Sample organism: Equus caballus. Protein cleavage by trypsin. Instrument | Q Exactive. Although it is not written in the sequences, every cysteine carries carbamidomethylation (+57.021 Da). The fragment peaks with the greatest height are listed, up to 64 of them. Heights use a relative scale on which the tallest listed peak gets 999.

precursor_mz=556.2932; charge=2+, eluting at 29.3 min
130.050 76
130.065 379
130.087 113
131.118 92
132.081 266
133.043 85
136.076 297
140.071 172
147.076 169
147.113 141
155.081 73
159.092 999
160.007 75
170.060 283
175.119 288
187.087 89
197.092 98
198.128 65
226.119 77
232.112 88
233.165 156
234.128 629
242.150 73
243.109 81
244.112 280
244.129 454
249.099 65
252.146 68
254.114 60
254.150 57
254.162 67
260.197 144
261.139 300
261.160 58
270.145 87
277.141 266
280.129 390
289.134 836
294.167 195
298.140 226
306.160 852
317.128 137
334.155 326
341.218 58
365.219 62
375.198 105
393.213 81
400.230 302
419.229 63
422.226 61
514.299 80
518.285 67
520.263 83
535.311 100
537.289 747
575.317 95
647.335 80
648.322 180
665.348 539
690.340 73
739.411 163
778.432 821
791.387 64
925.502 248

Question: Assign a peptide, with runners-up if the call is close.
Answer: {"WFLQHRPQ": "secure, 99%"}

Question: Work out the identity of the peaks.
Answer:
- 159.092: imm W
- 306.160: a2
- 778.432: y6
- 537.289: y4
- 665.348: y5
- 244.129: y2
- 334.155: b2
- 400.230: y3
- 925.502: y7
- 294.167: internal-HR
- 648.322: y5-NH3
- 147.076: y1
- 233.165: internal-FL-CO
- 535.311: internal-LQHR
- 520.263: y4-NH3
- 226.119: y2-H2O
- 130.050: y1-NH3
- 242.150: internal-LQ
- 254.162: internal-RP
- 422.226: internal-QHR
- 261.160: internal-FL

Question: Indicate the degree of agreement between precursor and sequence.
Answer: m/z calculated: 556.2934. Resulting error: -0.4 ppm.

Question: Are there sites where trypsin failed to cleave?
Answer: Missed cleavages: none.

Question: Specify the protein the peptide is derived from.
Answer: Thrombospondin-4 (THBS4, F7E0P3), residues 883 to 890; number of other genes with the same peptide: 1.